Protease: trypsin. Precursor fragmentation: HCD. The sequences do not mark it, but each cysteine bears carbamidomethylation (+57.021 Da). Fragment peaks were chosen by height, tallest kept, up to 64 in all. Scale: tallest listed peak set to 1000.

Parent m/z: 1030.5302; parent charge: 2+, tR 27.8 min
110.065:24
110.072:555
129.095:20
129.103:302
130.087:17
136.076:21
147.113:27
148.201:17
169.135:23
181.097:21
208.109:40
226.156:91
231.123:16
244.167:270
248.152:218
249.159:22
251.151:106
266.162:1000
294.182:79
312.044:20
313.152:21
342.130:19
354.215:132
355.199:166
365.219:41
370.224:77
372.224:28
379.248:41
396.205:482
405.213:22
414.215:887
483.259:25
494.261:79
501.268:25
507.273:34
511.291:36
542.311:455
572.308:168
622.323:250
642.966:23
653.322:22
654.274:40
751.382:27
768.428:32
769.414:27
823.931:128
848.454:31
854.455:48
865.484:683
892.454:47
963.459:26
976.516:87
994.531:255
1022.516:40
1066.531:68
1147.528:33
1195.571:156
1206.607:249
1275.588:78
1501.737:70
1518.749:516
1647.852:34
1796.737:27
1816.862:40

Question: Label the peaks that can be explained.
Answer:
ion	m/z
y1 +K	147.113
y2 +P	244.167
y3 +Q	372.224
y4 +E	501.268
y5 +A	572.308
y7 +PV	768.428
y8 +P	865.484
y9 +E	994.531
y11 +PD	1206.607
y14 +PTN	1518.749
y15²⁺ +K	823.931
y16²⁺ +H	892.454
b3 +YIH	414.215
b4 +K	542.311
b7 +PTN	854.455
b9 +PD	1066.531
b10 +E	1195.571
y1-H2O	129.103
y1-NH3	130.087
y2-H2O	226.156
y3-H2O	354.215
y3-NH3	355.199
y4-H2O	483.259
y8-NH3	848.454
y9-H2O	976.516
y14-NH3	1501.737
b3-H2O	396.205
b11-NH3	1275.588
a2	249.159
int(IH)	251.151
int(HK)	266.162
int(PPV)	294.182
int(PTN)	313.152
int(PDE)	342.130
int(PPVA)	365.219
int(IHK)	379.248
int(PPVAE)	494.261
int(PPVAEQ)	622.323
int(PTNPDE)	654.274
immonium H	110.072
immonium Y	136.076

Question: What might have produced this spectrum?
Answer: YIHKPTNPDEPPVAEQPK (99%)

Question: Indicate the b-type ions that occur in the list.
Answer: b3, b4, b7, b9 and b10.

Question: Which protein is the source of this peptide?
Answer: Centrosomal protein of 76 kDa (CEP76, Q8TAP6), residues 431 to 448.

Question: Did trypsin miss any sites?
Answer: None present.

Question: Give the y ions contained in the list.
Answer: y1, y2, y3, y4, y5, y7, y8, y9, y11, y14, y15 and y16.